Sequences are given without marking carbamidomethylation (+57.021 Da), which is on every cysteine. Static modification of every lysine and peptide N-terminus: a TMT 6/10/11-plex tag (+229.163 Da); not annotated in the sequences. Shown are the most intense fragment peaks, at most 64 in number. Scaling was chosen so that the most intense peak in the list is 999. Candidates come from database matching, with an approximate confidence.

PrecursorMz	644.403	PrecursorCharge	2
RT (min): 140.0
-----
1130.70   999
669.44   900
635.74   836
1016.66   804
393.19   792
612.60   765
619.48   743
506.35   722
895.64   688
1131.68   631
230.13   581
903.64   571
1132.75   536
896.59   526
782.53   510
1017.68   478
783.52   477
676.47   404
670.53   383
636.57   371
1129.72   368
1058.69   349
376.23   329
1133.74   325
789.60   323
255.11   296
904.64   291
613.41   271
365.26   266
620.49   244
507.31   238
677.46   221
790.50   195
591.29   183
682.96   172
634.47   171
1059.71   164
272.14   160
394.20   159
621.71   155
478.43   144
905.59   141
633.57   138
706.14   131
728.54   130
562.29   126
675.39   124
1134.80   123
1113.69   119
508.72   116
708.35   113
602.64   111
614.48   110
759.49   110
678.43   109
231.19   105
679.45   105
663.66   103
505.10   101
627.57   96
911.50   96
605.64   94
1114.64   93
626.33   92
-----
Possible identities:
- YLLGLNLPR - confident
Mods: only the fixed ones; Elemental formula: C58[13C]4H103N14[15N]O14; Calculated mass: 1286.7913 Da; Explained intensity: 56%; Backbone bonds with an ion: 8 of 8; Protein match: Sulfate transporter (SLC26A2, P50443); Location: 271-279; Species: Homo sapiens; Observed mass: 1286.791 Da; Residues whose order the peaks leave open: none
Fragment ions: 272.14 is y2+, 365.26 is a1+, 393.19 is b1+, 394.20 is b1+ isotope, 478.43 is a2+, 506.35 is b2+, 507.31 is b2+ isotope, 612.60 is y5+, 613.41 is y5+ isotope, 619.48 is b3+, 620.49 is b3+ isotope, 635.74 is p-H2O++, 669.44 is y6+, 670.53 is y6+ isotope, 676.47 is b4+, 677.46 is b4+ isotope, 782.53 is y7+, 789.60 is b5+, 790.50 is b5+ isotope, 895.64 is y8+, 903.64 is b6+, 904.64 is b6+ isotope, 1016.66 is b7+, 1017.68 is b7+ isotope, 1113.69 is b8+, 1114.64 is b8+ isotope

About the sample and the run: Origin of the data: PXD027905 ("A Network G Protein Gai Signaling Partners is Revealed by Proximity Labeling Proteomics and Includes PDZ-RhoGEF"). Species of origin: Homo sapiens. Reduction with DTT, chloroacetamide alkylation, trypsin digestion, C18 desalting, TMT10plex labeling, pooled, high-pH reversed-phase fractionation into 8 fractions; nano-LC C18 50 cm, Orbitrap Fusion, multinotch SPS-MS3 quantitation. The digest was prepared with trypsin. Run on Orbitrap Fusion, fragmented with CID. Fragments were measured at unit resolution, so match them within 0.5 m/z.